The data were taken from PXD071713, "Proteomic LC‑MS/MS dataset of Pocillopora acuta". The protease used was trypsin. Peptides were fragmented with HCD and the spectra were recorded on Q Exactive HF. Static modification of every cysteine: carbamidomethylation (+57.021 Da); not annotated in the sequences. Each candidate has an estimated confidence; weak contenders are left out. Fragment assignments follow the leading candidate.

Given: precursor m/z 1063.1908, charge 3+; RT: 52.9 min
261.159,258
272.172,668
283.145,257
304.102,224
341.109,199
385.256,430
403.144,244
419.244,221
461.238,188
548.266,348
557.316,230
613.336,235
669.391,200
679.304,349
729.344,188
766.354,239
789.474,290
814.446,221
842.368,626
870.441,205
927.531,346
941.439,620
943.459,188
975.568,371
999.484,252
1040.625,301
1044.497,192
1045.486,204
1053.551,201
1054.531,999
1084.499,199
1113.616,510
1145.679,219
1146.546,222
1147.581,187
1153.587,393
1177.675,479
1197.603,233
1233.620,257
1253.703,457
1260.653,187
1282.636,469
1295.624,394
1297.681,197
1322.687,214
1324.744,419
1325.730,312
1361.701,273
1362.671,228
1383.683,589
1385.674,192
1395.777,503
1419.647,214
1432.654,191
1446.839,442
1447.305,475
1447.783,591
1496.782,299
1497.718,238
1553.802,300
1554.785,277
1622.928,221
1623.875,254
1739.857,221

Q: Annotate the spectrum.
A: {"y_2": 261.159, "y_4": 461.238, "y_5": 548.266, "y_6": 679.304, "y_7": 842.368, "y_8": 941.439, "y_9": 1054.531, "y_10": 1153.587, "y_11": 1282.636, "y_12": 1383.683, "y_13": 1496.782, "y_14": 1553.802, "b_5": 613.336, "b_7": 870.441, "b_8": 999.484, "b_9": 1146.546, "b_12": 1432.654}

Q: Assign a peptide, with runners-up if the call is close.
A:
  NKQEIQEEFSQATTGLTEVIVYMSAENK - confident

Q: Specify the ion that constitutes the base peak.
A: The identity of the m/z 1054.531 peak is y_9: the last 9 residues (IVYMSAENK), charge 1+.